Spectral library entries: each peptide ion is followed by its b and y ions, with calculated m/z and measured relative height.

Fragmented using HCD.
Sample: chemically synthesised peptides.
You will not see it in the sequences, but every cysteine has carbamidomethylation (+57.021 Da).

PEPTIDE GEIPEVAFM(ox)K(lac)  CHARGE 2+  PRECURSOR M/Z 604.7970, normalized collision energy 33
[
187.071 : 100 b2
219.134 : 79 y1
300.155 : 18 b3
366.169 : 94 y2
397.208 : 33 b4
513.238 : 43 y3
584.275 : 27 y4
683.343 : 12 y5
909.439 : 69 y7
]

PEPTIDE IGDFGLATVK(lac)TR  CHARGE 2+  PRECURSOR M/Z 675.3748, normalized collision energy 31
[
171.113 : 16 b2
175.119 : 29 y1
276.167 : 11 y2
286.140 : 36 b3
433.208 : 4 b4
476.283 : 9 y3
490.230 : 17 b5
575.351 : 19 y4
590.322 : 2 y10++
603.314 : 1 b6
674.351 : 2 b7
676.399 : 100 y5
747.436 : 76 y6
775.398 : 1 b8
860.520 : 22 y7
874.467 : 1 b9
917.541 : 45 y8
1064.610 : 13 y9
1179.637 : 3 y10
1236.658 : 14 y11
]

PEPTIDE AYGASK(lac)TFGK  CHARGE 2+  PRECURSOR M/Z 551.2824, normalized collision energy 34
[
147.113 : 6 y1
204.134 : 12 y2
235.108 : 19 b2
292.129 : 20 b3
351.203 : 16 y3
363.166 : 1 b4
370.203 : 4 y6++
434.232 : 2 y8++
452.250 : 20 y4
515.764 : 3 y9++
652.366 : 8 y5
739.398 : 31 y6
810.436 : 15 y7
867.457 : 100 y8
1030.520 : 3 y9
]

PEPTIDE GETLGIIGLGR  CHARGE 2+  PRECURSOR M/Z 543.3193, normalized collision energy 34
[
175.119 : 6 y1
187.071 : 21 b2
232.140 : 6 y2
258.169 : 1 y5++
288.119 : 21 b3
345.224 : 3 y3
399.763 : 1 y8++
401.203 : 1 b4
402.246 : 30 y4
458.225 : 3 b5
515.330 : 44 y5
571.309 : 1 b6
628.414 : 16 y6
685.436 : 100 y7
798.520 : 21 y8
899.567 : 14 y9
]

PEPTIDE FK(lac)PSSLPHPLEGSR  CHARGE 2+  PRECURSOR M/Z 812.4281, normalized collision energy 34
[
175.119 : 9 y1
262.151 : 1 y2
319.172 : 5 y3
348.192 : 19 b2
398.209 : 1 y7++
445.245 : 1 b3
446.735 : 3 y8++
448.215 : 1 y4
532.277 : 1 b4
532.282 : 1 b9++
546.793 : 1 y10++
590.309 : 2 y11++
619.309 : 3 b5
638.836 : 24 y12++
658.352 : 24 y6
732.393 : 2 b6
738.894 : 2 y13++
795.411 : 5 y7
892.464 : 56 y8
966.504 : 1 b8
1005.548 : 5 y9
1063.557 : 1 b9
1092.580 : 5 y10
1179.612 : 6 y11
1276.664 : 100 y12
]

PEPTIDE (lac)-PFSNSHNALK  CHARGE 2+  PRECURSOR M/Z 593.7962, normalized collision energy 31
[
147.113 : 83 y1
170.081 : 100 b1
260.197 : 11 y2
291.672 : 1 y5++
317.150 : 28 b2
331.234 : 3 y3
392.209 : 18 y7++
404.182 : 7 b3
435.725 : 12 y8++
445.277 : 8 y4
464.201 : 6 b8++
509.259 : 11 y9++
520.743 : 1 b9++
582.336 : 12 y5
605.257 : 3 b5
669.368 : 17 y6
742.315 : 1 b6
856.358 : 16 b7
870.443 : 38 y8
927.396 : 21 b8
1017.511 : 36 y9
1040.480 : 8 b9
]

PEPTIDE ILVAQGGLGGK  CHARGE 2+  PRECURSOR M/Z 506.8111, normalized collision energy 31
[
147.113 : 12 y1
204.134 : 6 y2
227.175 : 99 b2
261.156 : 16 y3
308.674 : 3 y7++
326.244 : 10 b3
344.193 : 4 y8++
374.240 : 5 y4
393.727 : 1 y9++
397.281 : 2 b4
431.261 : 7 y5
450.269 : 1 y10++
488.283 : 30 y6
616.341 : 19 y7
687.378 : 72 y8
786.447 : 100 y9
899.531 : 11 y10
]

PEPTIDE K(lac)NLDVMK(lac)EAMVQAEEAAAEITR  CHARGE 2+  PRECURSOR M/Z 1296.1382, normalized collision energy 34
[
175.119 : 41 y1
276.167 : 20 y2
315.166 : 90 b2
389.251 : 39 y3
428.250 : 57 b3
518.293 : 31 y4
543.277 : 75 b4
589.330 : 34 y5
642.346 : 26 b5
660.367 : 30 y6
731.405 : 50 y7
860.447 : 39 y8
989.490 : 41 y9
1060.527 : 54 y10
1173.582 : 18 b9
1188.585 : 100 y11
1287.654 : 86 y12
1418.694 : 48 y13
1489.732 : 75 y14
1618.774 : 46 y15
1818.890 : 16 y16
]

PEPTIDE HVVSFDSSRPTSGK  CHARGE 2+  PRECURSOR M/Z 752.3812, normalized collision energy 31
[
147.113 : 42 y1
204.134 : 5 y2
237.135 : 100 b2
291.166 : 1 y3
336.203 : 37 b3
410.220 : 3 y8++
489.267 : 5 y5
541.267 : 7 y10++
570.303 : 2 b5
584.783 : 3 y11++
634.318 : 6 y12++
679.328 : 4 b13++
683.852 : 2 y13++
772.362 : 1 b7
859.394 : 1 b8
934.459 : 8 y9
1015.496 : 1 b9
1081.527 : 3 y10
1112.548 : 1 b10
1168.559 : 15 y11
1267.628 : 64 y12
1357.650 : 4 b13
1366.696 : 5 y13
]

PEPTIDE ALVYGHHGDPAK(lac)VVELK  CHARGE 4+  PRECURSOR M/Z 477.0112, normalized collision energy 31
[
147.113 : 90 y1
185.128 : 75 b2
244.658 : 7 y4++
260.138 : 2 b7+++
260.197 : 100 y2
284.197 : 23 b3
317.487 : 2 b9+++
319.199 : 6 y8+++
321.174 : 3 b6++
389.239 : 33 y3
394.250 : 10 y6++
447.260 : 22 b4
475.728 : 34 b9++
478.295 : 8 y8++
488.308 : 73 y4
504.282 : 4 b5
506.268 : 22 b14+++
524.254 : 31 b10++
559.773 : 12 b11++
587.376 : 66 y5
632.848 : 12 y11++
641.341 : 10 b6
659.831 : 25 b12++
701.378 : 6 y12++
787.492 : 22 y6
811.420 : 6 y14++
950.448 : 24 b9
955.582 : 3 y8
1070.609 : 2 y9
1118.538 : 6 b11
1127.631 : 1 y10
]

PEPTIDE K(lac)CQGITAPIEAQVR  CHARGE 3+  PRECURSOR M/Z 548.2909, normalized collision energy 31
[
175.119 : 52 y1
274.187 : 5 y2
301.666 : 1 y5++
358.208 : 7 y6++
361.154 : 1 b2
380.687 : 2 b6++
402.246 : 18 y3
406.735 : 72 y7++
442.253 : 12 y8++
464.731 : 1 b8++
473.283 : 28 y4
489.213 : 8 b3
546.234 : 15 b4
585.795 : 6 b10++
602.326 : 83 y5
715.410 : 38 y6
760.366 : 12 b6
812.462 : 100 y7
831.403 : 1 b7
883.500 : 6 y8
984.547 : 1 y9
]

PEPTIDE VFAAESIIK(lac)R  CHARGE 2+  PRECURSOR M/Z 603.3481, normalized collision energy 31
[
175.119 : 77 y1
247.144 : 83 b2
318.181 : 52 b3
375.235 : 17 y2
389.218 : 17 b4
409.243 : 2 y6++
488.319 : 16 y3
518.261 : 8 b5
553.814 : 3 y9++
601.403 : 16 y4
688.435 : 71 y5
817.478 : 53 y6
888.515 : 63 y7
959.552 : 100 y8
1106.620 : 11 y9
]